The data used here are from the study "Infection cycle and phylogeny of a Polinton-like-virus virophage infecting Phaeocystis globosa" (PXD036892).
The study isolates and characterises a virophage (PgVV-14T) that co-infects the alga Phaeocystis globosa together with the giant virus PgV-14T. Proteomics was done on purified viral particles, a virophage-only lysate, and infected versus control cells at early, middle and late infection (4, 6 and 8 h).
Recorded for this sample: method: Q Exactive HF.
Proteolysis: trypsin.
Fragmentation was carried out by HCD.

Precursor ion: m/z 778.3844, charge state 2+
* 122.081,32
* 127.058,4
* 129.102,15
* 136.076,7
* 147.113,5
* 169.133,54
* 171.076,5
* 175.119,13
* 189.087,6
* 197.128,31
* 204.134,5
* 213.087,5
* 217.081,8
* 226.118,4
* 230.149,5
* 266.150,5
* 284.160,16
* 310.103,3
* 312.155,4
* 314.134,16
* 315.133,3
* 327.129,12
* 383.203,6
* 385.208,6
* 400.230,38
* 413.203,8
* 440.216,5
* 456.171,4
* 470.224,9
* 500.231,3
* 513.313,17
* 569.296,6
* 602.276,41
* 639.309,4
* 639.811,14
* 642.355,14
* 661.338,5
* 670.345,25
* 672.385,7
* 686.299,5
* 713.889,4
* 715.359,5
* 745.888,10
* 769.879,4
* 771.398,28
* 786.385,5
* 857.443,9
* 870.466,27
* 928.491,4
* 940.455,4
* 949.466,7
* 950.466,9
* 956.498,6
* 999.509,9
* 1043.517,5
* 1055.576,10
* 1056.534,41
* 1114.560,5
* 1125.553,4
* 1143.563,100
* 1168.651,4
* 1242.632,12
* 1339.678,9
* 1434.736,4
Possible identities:
1. TDPVSGEVQELPER	0.95
Calculated mass: 1554.7526 Da | Bonds covered: 8 of 13 | Precursor neutral mass: 1554.754 Da
Fragment assignments: 1143.563 [y10], 169.133 [int PV-CO], 1056.534 [y9], 197.128 [int PV], 771.398 [y6], 870.466 [y7], 670.345 [y12(2+)], 284.160 [int PVS], 314.134 [b3], 175.119 [y1], 1242.632 [y11], 1339.678 [y12], 470.224 [int PVSGE], 999.509 [y8], 413.203 [b4], 217.081 [b2], 385.208 [a4], 383.203 [y3-H2O], 189.087 [a2], 569.296 [int PVSGEV], 213.087 [int DP], 686.299 [b7], 661.338 [y12-H2O(2+)], 266.150 [int PVS-H2O], 1125.553 [y10-H2O], 312.155 [int DPV], 500.231 [b5]